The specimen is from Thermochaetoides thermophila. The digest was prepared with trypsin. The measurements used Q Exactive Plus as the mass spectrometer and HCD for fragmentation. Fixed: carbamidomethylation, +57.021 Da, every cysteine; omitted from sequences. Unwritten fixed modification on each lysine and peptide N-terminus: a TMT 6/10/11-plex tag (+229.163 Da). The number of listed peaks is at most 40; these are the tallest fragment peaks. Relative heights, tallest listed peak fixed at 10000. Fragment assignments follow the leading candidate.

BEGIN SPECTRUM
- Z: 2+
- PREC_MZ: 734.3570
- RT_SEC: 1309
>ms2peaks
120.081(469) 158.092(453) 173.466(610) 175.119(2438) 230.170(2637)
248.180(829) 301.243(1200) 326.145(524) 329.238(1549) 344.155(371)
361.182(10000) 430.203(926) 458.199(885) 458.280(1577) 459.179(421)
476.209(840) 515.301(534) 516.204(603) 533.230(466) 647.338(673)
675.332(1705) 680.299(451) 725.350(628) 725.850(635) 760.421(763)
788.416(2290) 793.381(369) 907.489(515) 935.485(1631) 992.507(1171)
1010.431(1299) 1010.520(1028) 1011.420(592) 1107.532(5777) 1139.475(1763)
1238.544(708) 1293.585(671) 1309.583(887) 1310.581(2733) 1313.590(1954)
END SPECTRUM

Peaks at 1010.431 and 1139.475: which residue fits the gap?
The observed gap, 129.044, agrees with the residue mass of glutamate (E), 129.043.

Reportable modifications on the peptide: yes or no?
Yes, namely deamidation on N8.

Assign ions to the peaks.
imm(F): 120.081
y1-17: 158.092
y1: 175.119
whole tag: 230.170
a1: 301.243
b1: 329.238
y3-17: 344.155
y3: 361.182
y4-18: 458.199
b2: 458.280
y4-17: 459.179
y4: 476.209
b3: 515.301
y5-17: 516.204
y5: 533.230
a4: 647.338
b4: 675.332
y6: 680.299
precursor-18^2: 725.350
precursor-17^2: 725.850
a5: 760.421
b5: 788.416
y7: 793.381
a6: 907.489
b6: 935.485
b7: 992.507
y9: 1010.431
b8: 1107.532
y10: 1139.475
b10: 1293.585

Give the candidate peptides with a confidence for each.
VEGCLFGN[Deamidated]GER
ID confidence: 99%

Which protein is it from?
2-isopropylmalate synthase (CTHT_0012270, G0S142, Chaetomium thermophilum), residues 273 to 283.

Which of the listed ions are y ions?
y1, y3, y4, y5, y6, y7, y9 and y10.

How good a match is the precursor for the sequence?
The error is -2.2 ppm relative to the theoretical m/z of 734.3586.

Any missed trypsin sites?
There are none.